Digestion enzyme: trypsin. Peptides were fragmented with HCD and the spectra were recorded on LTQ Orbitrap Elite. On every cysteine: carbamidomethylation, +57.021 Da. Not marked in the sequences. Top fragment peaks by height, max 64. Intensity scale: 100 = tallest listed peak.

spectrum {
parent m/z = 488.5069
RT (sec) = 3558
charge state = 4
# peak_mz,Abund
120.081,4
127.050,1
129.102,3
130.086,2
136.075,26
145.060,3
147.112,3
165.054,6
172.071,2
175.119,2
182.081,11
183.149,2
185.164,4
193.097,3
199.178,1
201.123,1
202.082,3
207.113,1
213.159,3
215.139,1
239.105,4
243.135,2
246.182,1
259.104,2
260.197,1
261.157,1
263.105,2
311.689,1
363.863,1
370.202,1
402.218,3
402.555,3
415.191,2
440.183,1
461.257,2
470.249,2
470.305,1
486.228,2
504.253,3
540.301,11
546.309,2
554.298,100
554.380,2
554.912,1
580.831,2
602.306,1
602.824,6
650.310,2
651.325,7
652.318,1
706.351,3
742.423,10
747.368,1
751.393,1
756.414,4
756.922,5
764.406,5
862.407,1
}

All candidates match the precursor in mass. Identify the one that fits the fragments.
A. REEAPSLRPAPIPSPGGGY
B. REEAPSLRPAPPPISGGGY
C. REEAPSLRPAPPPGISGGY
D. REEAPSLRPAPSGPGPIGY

Answer B: REEAPSLRPAPPPISGGGY.

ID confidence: 99%
Peak assignments:
mz,ion
127.050,int. SG-H2O
136.075,immonium Y
145.060,int. SG
172.071,int. GGG
182.081,y1
201.123,int. SL
202.082,int. SGG
239.105,y2
259.104,int. SGGG
402.218,b11+++
402.555,b11+++ iso1
415.191,b3
440.183,y5
461.257,b8-H2O++
470.249,b8++
486.228,b4
554.298,b10++
602.824,b11++
650.310,y7
652.318,b6-H2O
747.368,y8
756.414,b14++
756.922,b14++ iso1